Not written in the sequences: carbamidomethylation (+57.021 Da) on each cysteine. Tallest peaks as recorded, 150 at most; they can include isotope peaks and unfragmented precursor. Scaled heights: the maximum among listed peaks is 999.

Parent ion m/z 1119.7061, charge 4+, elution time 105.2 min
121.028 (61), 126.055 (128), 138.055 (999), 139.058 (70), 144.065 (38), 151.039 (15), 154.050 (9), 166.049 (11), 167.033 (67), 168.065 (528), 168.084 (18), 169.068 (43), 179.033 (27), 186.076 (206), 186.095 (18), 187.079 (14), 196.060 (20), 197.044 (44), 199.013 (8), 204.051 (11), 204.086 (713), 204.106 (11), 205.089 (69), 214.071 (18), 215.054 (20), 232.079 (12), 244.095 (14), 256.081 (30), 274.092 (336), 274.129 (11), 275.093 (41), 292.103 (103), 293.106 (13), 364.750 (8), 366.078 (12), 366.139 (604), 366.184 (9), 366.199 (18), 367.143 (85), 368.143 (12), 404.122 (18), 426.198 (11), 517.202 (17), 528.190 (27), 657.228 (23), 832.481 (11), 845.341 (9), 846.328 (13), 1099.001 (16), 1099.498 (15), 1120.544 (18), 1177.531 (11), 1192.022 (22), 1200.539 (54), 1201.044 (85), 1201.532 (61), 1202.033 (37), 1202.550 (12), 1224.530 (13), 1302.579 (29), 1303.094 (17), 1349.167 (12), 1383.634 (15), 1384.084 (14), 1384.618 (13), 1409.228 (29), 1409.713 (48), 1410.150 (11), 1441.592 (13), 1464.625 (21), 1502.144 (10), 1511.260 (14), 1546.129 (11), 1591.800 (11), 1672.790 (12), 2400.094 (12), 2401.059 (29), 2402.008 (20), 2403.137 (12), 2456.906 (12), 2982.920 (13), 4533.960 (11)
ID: DQCIVDDITYNVN(+2278.81)DTFHK - high, 90%
Calculated mass: 4474.7886 Da; Precursor mass error: +1.5 ppm; Backbone bonds with an ion: 4 of 17; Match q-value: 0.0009; Species: Homo sapiens; Precursor neutral mass: 4474.795 Da; Order not shown by the fragments: D1-Q2, V5-D7, I8-K18
Peak annotations: 244.095 b2, 404.122 b3, 517.202 b4, 846.328 b7, 138.055 HexNAc fragment, 144.065 HexNAc fragment, 168.065 HexNAc-2H2O, 186.076 HexNAc-H2O, 204.086 HexNAc, 274.092 NeuAc-H2O, 292.103 NeuAc, 366.139 HexHexNAc, 528.190 Hex2HexNAc, 657.228 HexHexNAcNeuAc, 1099.001 Y0^2, 1200.539 Y1^2, 2400.094 Y1, 139.058 HexNAc fragment isotope, 169.068 HexNAc-2H2O isotope, 187.079 HexNAc-H2O isotope, 205.089 HexNAc isotope, 275.093 NeuAc-H2O isotope, 293.106 NeuAc isotope, 367.143 HexHexNAc isotope, 368.143 HexHexNAc 2nd isotope, 1099.498 Y0^2 isotope, 1201.044 Y1^2 isotope

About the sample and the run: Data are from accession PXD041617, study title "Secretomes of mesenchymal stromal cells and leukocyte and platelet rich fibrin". Sample origin: Homo sapiens. The sample: material: L-PRF conditioned medium; extract: conditioned medium, 3 kDa ultrafiltration. Protease: trypsin. Precursors were fragmented using HCD; instrument: LTQ Orbitrap Elite.